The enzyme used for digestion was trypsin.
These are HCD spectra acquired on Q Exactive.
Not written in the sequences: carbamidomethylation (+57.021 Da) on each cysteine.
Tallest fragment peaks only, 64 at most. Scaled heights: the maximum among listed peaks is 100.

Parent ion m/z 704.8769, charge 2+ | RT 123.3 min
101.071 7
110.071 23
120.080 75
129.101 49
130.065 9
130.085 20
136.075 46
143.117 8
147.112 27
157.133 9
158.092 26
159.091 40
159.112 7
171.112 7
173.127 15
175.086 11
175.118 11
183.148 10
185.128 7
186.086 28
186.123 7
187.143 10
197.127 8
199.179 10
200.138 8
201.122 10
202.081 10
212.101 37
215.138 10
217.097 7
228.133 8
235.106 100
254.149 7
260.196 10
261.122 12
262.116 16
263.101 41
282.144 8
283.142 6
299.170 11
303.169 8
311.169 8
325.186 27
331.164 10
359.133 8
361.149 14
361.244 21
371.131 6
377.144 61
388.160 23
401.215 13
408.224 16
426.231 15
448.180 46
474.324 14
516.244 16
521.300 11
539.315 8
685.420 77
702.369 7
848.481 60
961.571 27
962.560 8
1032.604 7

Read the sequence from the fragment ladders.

Neutral precursor mass: 1407.739 Da, from m/z 704.8769 at charge 2+.

y ladder as read from the C-terminus, with water plus a proton (19.018) as the base:
y1 147.112: +128.094 = K
y2 260.196: +113.084 = L/I
y3 361.244: +101.048 = T
y4 474.324: +113.080 = L/I
y6 685.420: +211.096 = a mass that would fit N + P
y7 848.481: +163.061 = Y
y8 961.571: +113.090 = L/I
y9 1032.604: +71.033 = A
Gap between the last y ion and the whole peptide (MH+): 376.14 = a gap, left open

The b series goes from the N-terminus, and its starting value is a proton (1.007):
b2 263.101: +262.094 = a mass that would fit D + F, or M + M
b3 377.144: +114.043 = N
b4 448.180: +71.036 = A

So far the sequence reads [262.094 Da]NALY[211.096 Da]LTLK, with masses in place of the unread parts. Each L may be isoleucine.

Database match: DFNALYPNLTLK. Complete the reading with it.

- DF: calculated 262.095, observed 262.094
- PN: calculated 211.096, observed 211.096
Whole peptide: calculated 1407.740 Da, measured 1407.739.

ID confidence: 99%
Identified fragments: imm. F 120.08, y1-H2O 129.10, y1-NH3 130.09, imm. Y 136.08, y1 147.11, internal AL-CO 157.13, internal NA-CO 158.09, internal AL 185.13, internal NA 186.09, internal LT-CO 187.14, internal LT-H2O 197.13, internal NL-CO 200.14, internal PN 212.10, internal LT 215.14, internal NL 228.13, a2 235.11, y2 260.20, internal YP 261.12, internal FN 262.12, b2 263.10, internal NAL 299.17, internal PNL 325.19, b3-H2O 359.13, y3 361.24, b3 377.14, internal PNLT 426.23, b4 448.18, y4 474.32, internal PNLTL 539.32, y6 685.42, y7 848.48, y8 961.57, y9 1032.60